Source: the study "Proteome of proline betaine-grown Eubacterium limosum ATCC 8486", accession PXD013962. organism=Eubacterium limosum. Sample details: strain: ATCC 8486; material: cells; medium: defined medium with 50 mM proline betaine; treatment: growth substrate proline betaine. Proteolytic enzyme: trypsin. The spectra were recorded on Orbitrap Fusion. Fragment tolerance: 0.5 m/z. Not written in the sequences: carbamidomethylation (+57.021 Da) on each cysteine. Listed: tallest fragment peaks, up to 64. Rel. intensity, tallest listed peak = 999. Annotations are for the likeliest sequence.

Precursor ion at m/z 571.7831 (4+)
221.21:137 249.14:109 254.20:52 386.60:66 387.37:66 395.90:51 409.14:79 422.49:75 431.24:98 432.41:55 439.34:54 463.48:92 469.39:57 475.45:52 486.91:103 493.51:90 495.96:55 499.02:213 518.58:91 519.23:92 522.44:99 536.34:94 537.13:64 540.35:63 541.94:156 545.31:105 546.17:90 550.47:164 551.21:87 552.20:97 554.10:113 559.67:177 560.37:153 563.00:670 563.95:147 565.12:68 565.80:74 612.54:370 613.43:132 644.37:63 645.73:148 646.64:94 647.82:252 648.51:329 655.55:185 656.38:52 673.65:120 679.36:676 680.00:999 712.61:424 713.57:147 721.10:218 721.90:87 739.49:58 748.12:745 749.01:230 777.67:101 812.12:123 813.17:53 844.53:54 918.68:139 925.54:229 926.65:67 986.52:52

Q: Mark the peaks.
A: {"y3": 409.14, "y10(2+)": 612.54, "y11(2+)": 647.82, "y12(2+)": 712.61, "y12(3+)": 475.45, "y13(2+)": 748.12, "y14(2+)": 812.12, "y16(2+)": 918.68, "b2": 249.14, "b5-18": 545.31, "b6-18": 644.37, "b8-17": 844.53, "b10-18(2+)": 522.44, "a2": 221.21, "b4-18 or b8(2+)": 431.24, "y8(2+) or y13(3+)": 499.02, "y9(2+) or b5": 563.00, "b13-18(2+) or y18(3+)": 679.36}

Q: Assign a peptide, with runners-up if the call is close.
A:
1. TFTVNVQAEAVQSDHFTPHR (99%)

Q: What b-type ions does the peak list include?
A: b2.

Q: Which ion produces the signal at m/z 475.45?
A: The peak at m/z 475.45 comes from y12(3+), that is, the last 12 residues (EAVQSDHFTPHR), charge 3+.